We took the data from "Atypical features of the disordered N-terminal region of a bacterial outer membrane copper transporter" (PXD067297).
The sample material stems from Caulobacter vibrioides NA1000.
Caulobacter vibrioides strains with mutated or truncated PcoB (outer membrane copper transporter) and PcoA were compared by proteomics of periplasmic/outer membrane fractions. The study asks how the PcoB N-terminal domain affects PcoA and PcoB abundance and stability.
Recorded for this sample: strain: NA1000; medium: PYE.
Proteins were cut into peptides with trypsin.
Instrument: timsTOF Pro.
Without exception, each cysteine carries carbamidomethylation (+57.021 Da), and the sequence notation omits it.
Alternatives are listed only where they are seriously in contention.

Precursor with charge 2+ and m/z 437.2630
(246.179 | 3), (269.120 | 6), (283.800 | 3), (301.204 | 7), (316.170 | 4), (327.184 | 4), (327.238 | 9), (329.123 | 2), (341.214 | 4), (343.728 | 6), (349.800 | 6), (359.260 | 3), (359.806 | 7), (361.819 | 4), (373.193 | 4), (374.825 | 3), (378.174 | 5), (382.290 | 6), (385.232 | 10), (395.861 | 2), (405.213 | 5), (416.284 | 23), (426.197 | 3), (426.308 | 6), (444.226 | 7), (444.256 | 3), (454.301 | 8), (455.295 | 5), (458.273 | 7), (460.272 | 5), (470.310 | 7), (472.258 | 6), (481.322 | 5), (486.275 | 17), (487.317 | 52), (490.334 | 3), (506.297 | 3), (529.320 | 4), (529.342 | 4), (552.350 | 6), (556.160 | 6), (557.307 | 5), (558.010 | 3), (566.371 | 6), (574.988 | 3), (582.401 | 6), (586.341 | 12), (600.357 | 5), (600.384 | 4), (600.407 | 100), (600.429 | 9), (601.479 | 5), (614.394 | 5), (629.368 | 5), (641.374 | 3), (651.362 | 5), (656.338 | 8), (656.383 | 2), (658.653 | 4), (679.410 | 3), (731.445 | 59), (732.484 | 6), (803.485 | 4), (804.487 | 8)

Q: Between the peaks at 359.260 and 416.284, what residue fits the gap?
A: It works out to 57.024, which fits glycine (G) (residue mass 57.021).

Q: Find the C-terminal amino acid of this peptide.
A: Lysine, written K.

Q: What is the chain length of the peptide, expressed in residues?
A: The peptide has 9 residues.

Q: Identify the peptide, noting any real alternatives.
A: AAMLAGLVK, probability 0.99

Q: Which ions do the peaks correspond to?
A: y2 246.179, internal-AGLV 341.214, y3 359.260, y4 416.284, y5 487.317, y6 600.407, y7 731.445